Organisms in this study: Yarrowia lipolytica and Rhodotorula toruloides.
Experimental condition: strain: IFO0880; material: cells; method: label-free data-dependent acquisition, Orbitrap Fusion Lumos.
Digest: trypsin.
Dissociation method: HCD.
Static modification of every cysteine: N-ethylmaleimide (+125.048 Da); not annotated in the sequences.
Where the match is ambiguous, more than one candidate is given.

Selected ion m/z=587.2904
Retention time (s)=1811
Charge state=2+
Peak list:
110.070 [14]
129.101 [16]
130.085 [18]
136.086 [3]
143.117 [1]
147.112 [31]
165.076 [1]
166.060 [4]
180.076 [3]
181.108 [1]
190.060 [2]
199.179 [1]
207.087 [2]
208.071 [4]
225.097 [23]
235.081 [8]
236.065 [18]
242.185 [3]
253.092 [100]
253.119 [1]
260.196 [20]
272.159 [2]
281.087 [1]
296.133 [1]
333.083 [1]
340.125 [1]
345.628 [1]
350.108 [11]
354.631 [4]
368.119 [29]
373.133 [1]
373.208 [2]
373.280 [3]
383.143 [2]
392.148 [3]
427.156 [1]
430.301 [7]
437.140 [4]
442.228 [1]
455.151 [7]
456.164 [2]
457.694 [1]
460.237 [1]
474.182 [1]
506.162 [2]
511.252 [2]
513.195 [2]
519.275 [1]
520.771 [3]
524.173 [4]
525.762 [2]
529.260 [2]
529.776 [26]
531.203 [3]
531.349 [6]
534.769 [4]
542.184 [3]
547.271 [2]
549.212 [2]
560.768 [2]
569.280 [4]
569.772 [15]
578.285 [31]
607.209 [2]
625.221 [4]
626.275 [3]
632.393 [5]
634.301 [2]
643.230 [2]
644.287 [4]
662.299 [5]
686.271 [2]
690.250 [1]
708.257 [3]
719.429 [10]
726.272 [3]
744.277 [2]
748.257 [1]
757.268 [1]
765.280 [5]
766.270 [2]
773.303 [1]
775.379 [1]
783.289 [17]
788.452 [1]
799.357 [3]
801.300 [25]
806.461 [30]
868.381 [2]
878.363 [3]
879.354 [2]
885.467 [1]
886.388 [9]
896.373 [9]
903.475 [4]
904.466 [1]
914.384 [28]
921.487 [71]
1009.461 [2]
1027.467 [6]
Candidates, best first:
* DHDSSTTGLIK - 99%
Modifications: none
Elemental formula: C48H80N14O20
Monoisotopic mass: 1172.5673 Da
Precursor mass error: -0.9 ppm
Share of listed intensity explained: 81%
Bond coverage: 10 of 10
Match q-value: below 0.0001
Peptide ends: one end was not made by the enzyme
What each peak is: 110.070 H immonium | 129.101 y(1)-H2O | 130.085 y(1)-NH3 | 147.112 y(1) | 225.097 a(2) | 235.081 b(2)-H2O | 242.185 y(2)-H2O | 253.092 b(2) | 260.196 y(2) | 272.159 internal TGL | 340.125 a(3) | 350.108 b(3)-H2O | 368.119 b(3) | 373.208 internal TTGL | 373.280 y(3) | 392.148 b(8)-H2O²⁺ | 427.156 a(4) | 430.301 y(4) | 437.140 b(4)-H2O | 455.151 b(4) | 457.694 b(9)²⁺ | 520.771 y(10)-H2O²⁺ | 524.173 b(5)-H2O | 529.776 y(10)²⁺ | 531.349 y(5) | 542.184 b(5) | 578.285 precursor-H2O²⁺ | 625.221 b(6)-H2O | 632.393 y(6) | 643.230 b(6) | 719.429 y(7) | 726.272 b(7)-H2O | 744.277 b(7) | 773.303 a(8) | 783.289 b(8)-H2O | 788.452 y(8)-H2O | 801.300 b(8) | 806.461 y(8) | 886.388 a(9) | 896.373 b(9)-H2O | 903.475 y(9)-H2O | 904.466 y(9)-NH3 | 914.384 b(9) | 921.487 y(9) | 1009.461 b(10)-H2O | 1027.467 b(10)